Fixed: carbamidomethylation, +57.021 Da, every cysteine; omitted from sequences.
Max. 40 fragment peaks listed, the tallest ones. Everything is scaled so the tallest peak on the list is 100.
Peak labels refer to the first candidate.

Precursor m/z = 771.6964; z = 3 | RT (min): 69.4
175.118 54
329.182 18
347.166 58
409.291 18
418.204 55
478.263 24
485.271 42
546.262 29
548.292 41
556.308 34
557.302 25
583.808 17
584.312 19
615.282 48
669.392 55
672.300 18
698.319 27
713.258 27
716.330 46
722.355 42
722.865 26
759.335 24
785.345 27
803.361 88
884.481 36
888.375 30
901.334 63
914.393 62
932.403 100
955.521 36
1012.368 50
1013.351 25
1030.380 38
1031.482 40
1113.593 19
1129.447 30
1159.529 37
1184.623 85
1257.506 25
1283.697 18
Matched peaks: 175.118 is y1 +R, 347.166 is y3 +GD, 418.204 is y4 +A, 546.262 is y5 +Q, 713.258 is y6 +S[Phospho], 901.334 is y8 +ST, 1030.380 is y9 +E, 1129.447 is y10 +V, 1257.506 is y12 +GA, 329.182 is b3 +KAE, 485.271 is b5 +GV, 556.308 is b6 +A, 669.392 is b7 +L, 884.481 is b9 +TN, 955.521 is b10 +A, 478.263 is b10²⁺, 1113.593 is b12 +TG, 557.302 is b12²⁺, 1184.623 is b13 +A, 1283.697 is b14 +V, 615.282 is y6-H3PO4, 716.330 is y7-H3PO4, 803.361 is y8-H3PO4, 932.403 is y9-H3PO4, 1012.368 is y9-H2O, 1013.351 is y9-NH3, 1031.482 is y10-H3PO4, 1159.529 is y12-H3PO4, 548.292 is b12-H2O²⁺, 583.808 is b13-H2O²⁺, 584.312 is b13-H2O²⁺ 13C
Putative peptide: KAEGVALTNATGAVESTS[Phospho]QAGDR - 99%
Formula: C90H154N29O40P
Monoisotopic mass: 2312.0645 Da
Precursor error: +1.2 ppm
Matched intensity: 82%
Backbone bonds with an ion: 16 of 22
Residues the ladder does not order: K1-E3, G4-V5, T8-N9, S16-T17, G21-D22

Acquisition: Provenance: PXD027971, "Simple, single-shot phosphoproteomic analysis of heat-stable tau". Species in the dataset: Macaca mulatta and Rattus norvegicus. Experimental condition: material: dorsolateral prefrontal cortex; time: 25.3 years of age; age group: aged; extract: heat-stable fraction, TiO2 phosphopeptide enrichment. Enzymatic digestion was performed using trypsin. MS instrument: Q Exactive.